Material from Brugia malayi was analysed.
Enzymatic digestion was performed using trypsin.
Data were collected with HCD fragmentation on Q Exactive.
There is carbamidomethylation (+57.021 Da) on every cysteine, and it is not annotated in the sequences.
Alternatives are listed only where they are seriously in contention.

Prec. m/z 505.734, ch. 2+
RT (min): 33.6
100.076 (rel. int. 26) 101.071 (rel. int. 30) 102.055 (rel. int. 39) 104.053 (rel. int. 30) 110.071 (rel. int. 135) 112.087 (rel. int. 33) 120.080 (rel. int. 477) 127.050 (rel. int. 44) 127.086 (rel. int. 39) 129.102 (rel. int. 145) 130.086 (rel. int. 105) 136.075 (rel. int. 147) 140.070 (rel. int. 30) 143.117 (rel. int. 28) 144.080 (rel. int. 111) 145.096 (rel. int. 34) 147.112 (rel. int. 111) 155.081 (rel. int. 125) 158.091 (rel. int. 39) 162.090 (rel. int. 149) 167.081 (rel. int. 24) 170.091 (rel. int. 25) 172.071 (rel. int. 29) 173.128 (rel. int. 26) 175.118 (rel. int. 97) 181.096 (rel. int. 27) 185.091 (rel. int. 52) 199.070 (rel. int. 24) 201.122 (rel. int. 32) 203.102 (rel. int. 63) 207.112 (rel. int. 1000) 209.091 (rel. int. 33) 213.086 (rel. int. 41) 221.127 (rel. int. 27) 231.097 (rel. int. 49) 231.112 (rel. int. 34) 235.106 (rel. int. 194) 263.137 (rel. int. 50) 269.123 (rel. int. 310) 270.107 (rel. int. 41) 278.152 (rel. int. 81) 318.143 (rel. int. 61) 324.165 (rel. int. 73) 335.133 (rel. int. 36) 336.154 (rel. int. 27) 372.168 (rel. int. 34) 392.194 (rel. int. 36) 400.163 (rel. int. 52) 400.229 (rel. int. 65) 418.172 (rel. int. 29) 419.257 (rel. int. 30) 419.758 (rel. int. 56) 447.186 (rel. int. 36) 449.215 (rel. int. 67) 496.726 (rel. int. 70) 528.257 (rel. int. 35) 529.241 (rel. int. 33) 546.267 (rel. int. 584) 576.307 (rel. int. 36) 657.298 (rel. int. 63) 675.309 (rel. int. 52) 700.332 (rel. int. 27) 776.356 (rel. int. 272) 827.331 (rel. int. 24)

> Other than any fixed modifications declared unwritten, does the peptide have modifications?
No.

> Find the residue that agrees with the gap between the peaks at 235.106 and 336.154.
A difference of 101.048 is observed; it matches threonine (T), residue mass 101.048.

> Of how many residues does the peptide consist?
Residues: 9.

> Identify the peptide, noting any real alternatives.
SFTEPGNMK
Confidence in the match: high, 99%

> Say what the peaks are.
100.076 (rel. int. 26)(unassigned) 101.071 (rel. int. 30)(unassigned) 102.055 (rel. int. 39)(immonium E) 104.053 (rel. int. 30)(immonium M) 110.071 (rel. int. 135)(unassigned) 112.087 (rel. int. 33)(unassigned) 120.080 (rel. int. 477)(immonium F) 127.050 (rel. int. 44)(unassigned) 127.086 (rel. int. 39)(int. PG-CO) 129.102 (rel. int. 145)(y1-H2O) 130.086 (rel. int. 105)(y1-NH3) 136.075 (rel. int. 147)(unassigned) 140.070 (rel. int. 30)(unassigned) 143.117 (rel. int. 28)(unassigned) 144.080 (rel. int. 111)(unassigned) 145.096 (rel. int. 34)(unassigned) 147.112 (rel. int. 111)(y1) 155.081 (rel. int. 125)(int. PG) 158.091 (rel. int. 39)(unassigned) 162.090 (rel. int. 149)(unassigned) 167.081 (rel. int. 24)(unassigned) 170.091 (rel. int. 25)(unassigned) 172.071 (rel. int. 29)(int. GN) 173.128 (rel. int. 26)(unassigned) 175.118 (rel. int. 97)(unassigned) 181.096 (rel. int. 27)(unassigned) 185.091 (rel. int. 52)(unassigned) 199.070 (rel. int. 24)(unassigned) 201.122 (rel. int. 32)(unassigned) 203.102 (rel. int. 63)(int. TE-CO) 207.112 (rel. int. 1000)(a2) 209.091 (rel. int. 33)(unassigned) 213.086 (rel. int. 41)(int. TE-H2O) 221.127 (rel. int. 27)(unassigned) 231.097 (rel. int. 49)(int. TE) 231.112 (rel. int. 34)(unassigned) 235.106 (rel. int. 194)(b2) 263.137 (rel. int. 50)(unassigned) 269.123 (rel. int. 310)(int. PGN) 270.107 (rel. int. 41)(unassigned) 278.152 (rel. int. 81)(y2) 318.143 (rel. int. 61)(b3-H2O) 324.165 (rel. int. 73)(unassigned) 335.133 (rel. int. 36)(unassigned) 336.154 (rel. int. 27)(b3) 372.168 (rel. int. 34)(unassigned) 392.194 (rel. int. 36)(y3) 400.163 (rel. int. 52)(int. PGNM) 400.229 (rel. int. 65)(unassigned) 418.172 (rel. int. 29)(unassigned) 419.257 (rel. int. 30)(unassigned) 419.758 (rel. int. 56)(unassigned) 447.186 (rel. int. 36)(b4-H2O) 449.215 (rel. int. 67)(y4) 496.726 (rel. int. 70)(parent-H2O++) 528.257 (rel. int. 35)(unassigned) 529.241 (rel. int. 33)(y5-NH3) 546.267 (rel. int. 584)(y5) 576.307 (rel. int. 36)(unassigned) 657.298 (rel. int. 63)(y6-H2O) 675.309 (rel. int. 52)(y6) 700.332 (rel. int. 27)(unassigned) 776.356 (rel. int. 272)(y7) 827.331 (rel. int. 24)(unassigned)

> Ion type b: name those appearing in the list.
b2 and b3.

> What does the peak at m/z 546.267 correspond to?
Peak at m/z 546.267, assigned y5: the last 5 residues (PGNMK), charge 1+.

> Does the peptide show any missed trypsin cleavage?
Missed sites: 0.

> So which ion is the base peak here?
The signal at m/z 207.112 corresponds to a2, namely the first 2 residues (SF), charge 1+, minus CO.